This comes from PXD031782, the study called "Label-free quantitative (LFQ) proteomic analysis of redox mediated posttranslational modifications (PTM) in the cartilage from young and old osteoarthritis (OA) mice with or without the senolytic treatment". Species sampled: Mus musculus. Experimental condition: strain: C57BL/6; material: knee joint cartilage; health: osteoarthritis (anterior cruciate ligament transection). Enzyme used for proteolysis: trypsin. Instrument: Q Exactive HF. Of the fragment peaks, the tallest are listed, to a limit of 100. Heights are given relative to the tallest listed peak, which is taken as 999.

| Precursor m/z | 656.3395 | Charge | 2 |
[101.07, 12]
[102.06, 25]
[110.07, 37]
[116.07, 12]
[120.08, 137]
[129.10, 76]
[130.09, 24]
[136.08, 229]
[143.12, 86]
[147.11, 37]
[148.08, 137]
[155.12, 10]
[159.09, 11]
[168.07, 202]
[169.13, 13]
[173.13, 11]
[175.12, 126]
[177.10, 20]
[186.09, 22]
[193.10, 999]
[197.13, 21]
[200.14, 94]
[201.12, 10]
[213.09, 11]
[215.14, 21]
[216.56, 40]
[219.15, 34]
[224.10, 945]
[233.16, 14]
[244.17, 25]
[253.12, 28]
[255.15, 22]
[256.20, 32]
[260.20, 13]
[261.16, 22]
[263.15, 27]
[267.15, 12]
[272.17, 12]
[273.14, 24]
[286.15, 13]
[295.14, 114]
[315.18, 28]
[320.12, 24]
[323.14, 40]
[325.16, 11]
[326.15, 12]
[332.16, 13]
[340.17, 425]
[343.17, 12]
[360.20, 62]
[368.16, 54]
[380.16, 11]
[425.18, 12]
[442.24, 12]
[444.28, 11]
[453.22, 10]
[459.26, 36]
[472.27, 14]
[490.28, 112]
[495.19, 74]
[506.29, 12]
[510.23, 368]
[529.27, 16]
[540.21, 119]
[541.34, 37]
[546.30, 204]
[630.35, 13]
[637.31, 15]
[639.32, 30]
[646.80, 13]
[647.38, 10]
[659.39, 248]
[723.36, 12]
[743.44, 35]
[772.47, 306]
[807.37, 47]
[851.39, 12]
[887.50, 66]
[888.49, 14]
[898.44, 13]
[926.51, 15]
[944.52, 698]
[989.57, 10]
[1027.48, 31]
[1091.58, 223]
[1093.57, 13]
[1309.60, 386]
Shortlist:
1. (+57.02)-YFGDIISVGQR, 85%
2. anything else, 15%
PTMs: carbamidomethylation on the N-terminus | Formula: C59H90N16O18 | Calculated mass: 1310.6619 Da | Mass error: +1.9 ppm | Matched intensity: 53% | Bond coverage: 9 of 10 | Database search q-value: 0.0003 | Measured neutral mass: 1310.664 Da
Fragment assignments: 175.12 -> y1; 360.20 -> y3; 459.26 -> y4; 546.30 -> y5; 659.39 -> y6; 772.47 -> y7; 887.50 -> y8; 944.52 -> y9; 1091.58 -> y10; 368.16 -> b2; 425.18 -> b3; 540.21 -> b4; 343.17 -> y3-NH3; 442.24 -> y4-NH3; 529.27 -> y5-NH3; 926.51 -> y9-H2O; 193.10 -> a1; 340.17 -> a2; 173.13 -> int IS-CO; 186.09 -> int GQ; 201.12 -> int IS; 320.12 -> int FGD; 101.07 -> Imm-Q; 120.08 -> Imm-F; 136.08 -> Imm-Y